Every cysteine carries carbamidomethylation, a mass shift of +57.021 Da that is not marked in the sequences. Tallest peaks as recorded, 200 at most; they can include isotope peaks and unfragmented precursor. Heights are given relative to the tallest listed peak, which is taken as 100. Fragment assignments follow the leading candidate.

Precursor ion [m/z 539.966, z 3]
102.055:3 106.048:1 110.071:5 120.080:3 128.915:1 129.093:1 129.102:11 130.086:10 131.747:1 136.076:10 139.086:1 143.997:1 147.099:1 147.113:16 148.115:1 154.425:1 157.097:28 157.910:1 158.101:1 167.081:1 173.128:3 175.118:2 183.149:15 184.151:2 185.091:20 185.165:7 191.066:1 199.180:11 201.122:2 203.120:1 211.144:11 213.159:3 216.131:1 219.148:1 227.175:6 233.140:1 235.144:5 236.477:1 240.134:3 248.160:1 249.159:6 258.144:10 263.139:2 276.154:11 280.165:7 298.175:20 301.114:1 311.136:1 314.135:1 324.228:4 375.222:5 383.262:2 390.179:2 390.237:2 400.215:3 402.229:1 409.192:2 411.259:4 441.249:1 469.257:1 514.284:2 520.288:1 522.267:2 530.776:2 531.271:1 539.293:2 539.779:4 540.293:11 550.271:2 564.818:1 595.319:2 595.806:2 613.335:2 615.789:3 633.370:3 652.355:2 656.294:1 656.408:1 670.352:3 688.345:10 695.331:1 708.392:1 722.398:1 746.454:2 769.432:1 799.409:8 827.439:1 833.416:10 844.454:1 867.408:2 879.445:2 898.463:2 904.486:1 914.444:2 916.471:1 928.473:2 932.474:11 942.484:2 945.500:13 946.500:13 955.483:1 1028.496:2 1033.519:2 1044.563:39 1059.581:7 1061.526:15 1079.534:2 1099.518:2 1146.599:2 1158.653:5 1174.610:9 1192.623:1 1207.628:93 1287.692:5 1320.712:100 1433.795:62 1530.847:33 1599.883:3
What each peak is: 102.055 [imm E] | 129.102 [y1-H2O] | 130.086 [y1-NH3] | 136.076 [imm Y] | 147.113 [y1] | 148.115 [y1 iso1] | 157.097 [a2] | 158.101 [a2 iso1] | 167.081 [b2-H2O] | 173.128 [internal-VT-CO] | 183.149 [internal-PL-CO] | 184.151 [internal-PL-CO iso1] | 185.091 [b2] | 199.180 [internal-LL-CO] | 201.122 [internal-VT] | 211.144 [internal-PL] | 227.175 [internal-LL] | 235.144 [internal-YV-CO] | 258.144 [y2-H2O] | 263.139 [internal-YV] | 276.154 [y2] | 280.165 [b3-H2O] | 298.175 [b3] | 314.135 [internal-PSE] | 324.228 [internal-PLL] | 375.222 [y3] | 383.262 [a4] | 390.237 [internal-LLY] | 411.259 [b4] | 520.288 [internal-YVTR] | 595.806 [y10-NH3 2+] | 613.335 [b11-H2O 2+] | 688.345 [y6] | 708.392 [y12-H2O 2+] | 844.454 [y7] | 928.473 [y8-NH3] | 945.500 [y8] | 946.500 [y8 iso1] | 1044.563 [y9] | 1207.628 [y10] | 1320.712 [y11] | 1433.795 [y12] | 1530.847 [y13]
Top candidate: SPLLYVTRPSEVEK
Conf.: 99%
Modifications: none
Elemental formula: C73H120N18O23

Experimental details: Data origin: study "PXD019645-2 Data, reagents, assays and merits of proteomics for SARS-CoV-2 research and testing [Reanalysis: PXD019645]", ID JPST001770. Cleaved with trypsin. Spectra were acquired on Orbitrap Fusion Lumos.